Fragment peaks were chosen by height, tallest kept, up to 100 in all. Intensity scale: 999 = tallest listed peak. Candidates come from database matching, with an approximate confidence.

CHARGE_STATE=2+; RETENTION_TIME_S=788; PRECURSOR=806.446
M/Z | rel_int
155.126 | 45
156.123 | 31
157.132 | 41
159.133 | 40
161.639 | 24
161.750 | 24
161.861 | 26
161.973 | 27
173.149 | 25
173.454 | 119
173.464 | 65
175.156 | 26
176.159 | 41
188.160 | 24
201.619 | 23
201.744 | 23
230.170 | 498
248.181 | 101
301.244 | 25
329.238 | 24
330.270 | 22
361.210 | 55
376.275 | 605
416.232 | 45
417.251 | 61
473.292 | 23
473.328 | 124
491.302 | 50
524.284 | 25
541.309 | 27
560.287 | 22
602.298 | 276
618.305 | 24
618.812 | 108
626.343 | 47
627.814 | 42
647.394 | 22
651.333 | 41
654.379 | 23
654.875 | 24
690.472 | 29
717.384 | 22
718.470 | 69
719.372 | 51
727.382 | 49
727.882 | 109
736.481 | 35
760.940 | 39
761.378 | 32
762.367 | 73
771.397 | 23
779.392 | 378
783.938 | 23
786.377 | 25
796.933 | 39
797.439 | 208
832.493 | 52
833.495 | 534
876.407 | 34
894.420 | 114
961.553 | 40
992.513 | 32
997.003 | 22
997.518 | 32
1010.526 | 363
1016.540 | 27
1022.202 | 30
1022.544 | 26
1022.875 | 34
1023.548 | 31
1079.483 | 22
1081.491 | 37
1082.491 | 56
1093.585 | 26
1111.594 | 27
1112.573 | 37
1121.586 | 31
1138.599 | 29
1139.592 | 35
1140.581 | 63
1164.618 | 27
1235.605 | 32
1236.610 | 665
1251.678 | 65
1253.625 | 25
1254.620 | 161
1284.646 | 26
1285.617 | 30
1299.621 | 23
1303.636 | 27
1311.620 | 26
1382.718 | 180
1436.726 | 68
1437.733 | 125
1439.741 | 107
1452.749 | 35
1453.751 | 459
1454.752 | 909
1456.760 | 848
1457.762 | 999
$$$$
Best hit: (+229.16)-MK(+229.16)DQC(+57.02)DK(+229.16) (near certain)
Modified residues: a TMT 6/10/11-plex tag on the N-terminus, a TMT 6/10/11-plex tag on K2, carbamidomethylation on C5 and a TMT 6/10/11-plex tag on K7
Elemental formula: C59[13C]12H121N14[15N]3O20S2
Theoretical neutral mass: 1610.8729 Da
Share of listed intensity explained: 35%
Backbone bonds with an ion: 6 of 6
Source protein: Clusterin (CLU, P10909)
Protein's organism: Homo sapiens
Precursor neutral mass: 1610.877 Da
Residues the ladder does not order: none
Assignments: [(230.170, "tag ion"), (361.210, "b1"), (376.275, "y1"), (473.292, "y2-H2O"), (491.302, "y2"), (618.812, "b6²⁺"), (626.343, "y6²⁺"), (651.333, "y3"), (690.472, "a2"), (718.470, "b2"), (761.378, "y4-H2O"), (762.367, "y4-NH3"), (779.392, "y4"), (797.439, "prec-H2O²⁺"), (833.495, "b3"), (876.407, "y5-H2O"), (894.420, "y5"), (961.553, "b4"), (1093.585, "a5"), (1121.586, "b5"), (1236.610, "b6"), (1251.678, "y6")]

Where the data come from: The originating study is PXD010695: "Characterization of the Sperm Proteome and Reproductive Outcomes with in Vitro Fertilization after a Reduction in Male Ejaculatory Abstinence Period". Sampled organism(s): Homo sapiens. Conditions of this sample: material: sperm from semen; clinical group: normal. Proteolysis: trypsin. The mass spectrometer used was Orbitrap Fusion, with HCD as the fragmentation method.